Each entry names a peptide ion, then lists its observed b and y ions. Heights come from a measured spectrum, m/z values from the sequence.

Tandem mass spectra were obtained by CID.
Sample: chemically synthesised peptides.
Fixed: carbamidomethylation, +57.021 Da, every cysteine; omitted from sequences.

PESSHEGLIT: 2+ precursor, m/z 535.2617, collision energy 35
227.103;6% <b2+>,
233.150;5% <y2+>,
314.135;1% <b3+>,
362.648;4% <b7++>,
401.167;1% <b4+>,
419.190;47% <b8++>,
475.733;100% <b9++>,
667.268;6% <b6+>,
669.357;1% <y6+>,
724.290;7% <b7+>,
837.374;48% <b8+>,
843.421;10% <y8+>,
950.458;14% <b9+>,
972.463;2% <y9+>

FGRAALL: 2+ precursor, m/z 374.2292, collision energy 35
132.102;25% <y1+>,
245.186;13% <y2+>,
308.682;24% <b6++>,
361.198;4% <b3+>,
432.235;3% <b4+>,
503.272;21% <b5+>,
543.361;2% <y5+>,
600.383;4% <y6+>,
616.357;100% <b6+>

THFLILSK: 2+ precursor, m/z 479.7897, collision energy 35
147.113;2% <y1+>,
234.145;6% <y2+>,
239.114;49% <b2+>,
347.229;7% <y3+>,
386.182;15% <b3+>,
406.737;2% <b7++>,
429.266;38% <y7++>,
460.313;8% <y4+>,
499.266;4% <b4+>,
573.397;17% <y5+>,
612.350;7% <b5+>,
720.465;100% <y6+>,
725.434;7% <b6+>,
812.466;4% <b7+>

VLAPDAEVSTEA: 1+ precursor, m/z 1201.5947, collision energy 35
496.277;1% <b5+>,
506.246;1% <y5+>,
635.288;2% <y6+>,
696.356;18% <b7+>,
706.325;1% <y7+>,
795.425;42% <b8+>,
882.457;13% <b9+>,
918.405;51% <y9+>,
983.504;14% <b10+>,
989.442;37% <y10+>,
1112.547;100% <b11+>

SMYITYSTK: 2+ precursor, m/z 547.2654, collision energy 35
219.080;20% <b2+>,
335.193;4% <y3+>,
382.143;17% <b3+>,
438.229;13% <y7++>,
495.227;12% <b4+>,
498.256;10% <y4+>,
503.749;1% <y8++>,
596.275;5% <b5+>,
599.304;27% <y5+>,
712.388;31% <y6+>,
759.338;2% <b6+>,
846.370;1% <b7+>,
875.451;100% <y7+>

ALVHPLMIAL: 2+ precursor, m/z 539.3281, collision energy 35
185.128;3% <b2+>,
203.139;18% <y2+>,
284.197;1% <b3+>,
316.223;8% <y3+>,
381.720;1% <b7++>,
397.733;2% <y7++>,
421.256;4% <b4+>,
438.262;16% <b8++>,
447.264;4% <y4+>,
473.781;100% <b9++>,
503.810;5% <y9++>,
518.309;9% <b5+>,
631.393;3% <b6+>,
657.400;5% <y6+>,
762.433;20% <b7+>,
794.459;2% <y7+>,
875.517;63% <b8+>,
893.528;3% <y8+>,
946.554;38% <b9+>

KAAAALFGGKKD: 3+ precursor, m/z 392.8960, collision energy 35
134.045;11% <y1+>,
252.642;22% <y5++>,
262.140;6% <y2+>,
326.177;94% <y6++>,
382.719;11% <y7++>,
413.251;22% <b5+>,
418.237;11% <y8++>,
447.256;11% <y4+>,
453.756;11% <y9++>,
489.274;44% <y10++>,
504.278;78% <y5+>,
522.322;17% <b11++>,
524.793;100% <y11++>,
526.335;61% <b6+>,
651.346;33% <y6+>

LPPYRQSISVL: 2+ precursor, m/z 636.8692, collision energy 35
211.144;5% <b2+>,
231.170;3% <y2+>,
318.202;4% <y3+>,
401.743;1% <y7++>,
421.730;5% <b7++>,
431.286;2% <y4+>,
471.260;5% <b4+>,
478.272;9% <b8++>,
483.274;1% <y8++>,
518.318;7% <y5+>,
521.788;20% <b9++>,
531.801;16% <y9++>,
571.322;100% <b10++>,
580.327;94% <y10++>,
627.361;45% <b5+>,
755.420;3% <b6+>,
802.478;3% <y7+>,
842.452;5% <b7+>,
955.536;27% <b8+>,
965.541;2% <y8+>,
1042.568;9% <b9+>,
1062.594;59% <y9+>,
1141.636;1% <b10+>

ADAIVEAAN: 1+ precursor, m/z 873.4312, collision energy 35
371.193;1% <b4+>,
404.178;7% <y4+>,
470.261;2% <b5+>,
503.246;4% <y5+>,
599.304;13% <b6+>,
670.341;38% <b7+>,
687.367;2% <y7+>,
741.378;100% <b8+>

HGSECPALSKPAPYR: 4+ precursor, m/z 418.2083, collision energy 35
286.100;21% <b5++>,
302.166;2% <y5++>,
311.184;1% <y8+++>,
334.626;15% <b6++>,
356.503;3% <b10+++>,
366.214;2% <y6++>,
367.213;100% <y10+++>,
370.145;25% <b7++>,
388.854;1% <b11+++>,
409.730;20% <y7++>,
411.162;7% <b4+>,
412.533;8% <b12+++>,
426.687;4% <b8++>,
435.235;2% <y3+>,
466.272;40% <y8++>,
501.790;13% <y9++>,
506.272;1% <y4+>,
534.251;1% <b10++>,
550.317;51% <y10++>,
571.193;26% <b5+>,
603.325;1% <y5+>,
739.283;2% <b7+>